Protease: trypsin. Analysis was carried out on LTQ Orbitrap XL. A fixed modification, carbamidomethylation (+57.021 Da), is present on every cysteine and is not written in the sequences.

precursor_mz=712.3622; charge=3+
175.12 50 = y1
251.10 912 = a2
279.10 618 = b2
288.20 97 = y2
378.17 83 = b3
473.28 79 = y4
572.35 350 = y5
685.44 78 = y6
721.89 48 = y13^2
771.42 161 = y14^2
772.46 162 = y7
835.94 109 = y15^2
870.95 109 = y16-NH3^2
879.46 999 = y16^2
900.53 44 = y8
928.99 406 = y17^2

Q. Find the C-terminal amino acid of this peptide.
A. Arginine, written R.

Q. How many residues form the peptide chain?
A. It has 19 residues.

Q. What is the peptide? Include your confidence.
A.
1. DYVSEVDRAAEQSIVNALR: 99%

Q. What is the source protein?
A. Inositol-1-monophosphatase (suhB, Q88PL2), residues 38 to 56.

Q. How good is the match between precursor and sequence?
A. The calculated m/z equals 712.3624; accordingly, the error equals -0.3 ppm.